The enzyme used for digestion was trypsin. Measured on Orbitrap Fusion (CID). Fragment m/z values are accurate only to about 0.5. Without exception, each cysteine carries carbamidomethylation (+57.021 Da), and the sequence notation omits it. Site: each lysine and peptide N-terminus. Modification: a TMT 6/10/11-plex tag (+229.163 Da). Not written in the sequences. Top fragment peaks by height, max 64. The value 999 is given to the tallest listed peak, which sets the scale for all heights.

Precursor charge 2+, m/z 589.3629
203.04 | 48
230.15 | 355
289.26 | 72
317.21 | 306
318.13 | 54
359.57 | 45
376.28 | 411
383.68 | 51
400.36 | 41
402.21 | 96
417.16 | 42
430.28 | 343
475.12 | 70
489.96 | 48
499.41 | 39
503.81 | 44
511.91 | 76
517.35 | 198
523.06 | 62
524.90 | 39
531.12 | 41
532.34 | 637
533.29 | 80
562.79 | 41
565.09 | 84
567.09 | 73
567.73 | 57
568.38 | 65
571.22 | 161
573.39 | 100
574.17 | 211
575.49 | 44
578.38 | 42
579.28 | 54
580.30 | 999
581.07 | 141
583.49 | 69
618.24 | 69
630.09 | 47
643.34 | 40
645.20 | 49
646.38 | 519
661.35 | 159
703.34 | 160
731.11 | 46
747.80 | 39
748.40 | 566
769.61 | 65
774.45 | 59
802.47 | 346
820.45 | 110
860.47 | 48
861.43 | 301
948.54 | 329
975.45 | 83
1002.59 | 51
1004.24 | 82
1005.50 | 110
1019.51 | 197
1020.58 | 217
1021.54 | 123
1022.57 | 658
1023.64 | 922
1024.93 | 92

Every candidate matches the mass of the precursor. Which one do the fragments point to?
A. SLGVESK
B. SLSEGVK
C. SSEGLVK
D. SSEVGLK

B

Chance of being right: 99%
Fragment matches:
289.26  a1
317.21  b1
376.28  y1
402.21  a2
430.28  b2
499.41  b3-H2O
517.35  b3
532.34  y3
533.29  y3 M+1
580.30  p-H2O++
643.34  y4-H2O
646.38  b4
661.35  y4
703.34  b5
748.40  y5
774.45  a6
802.47  b6
861.43  y6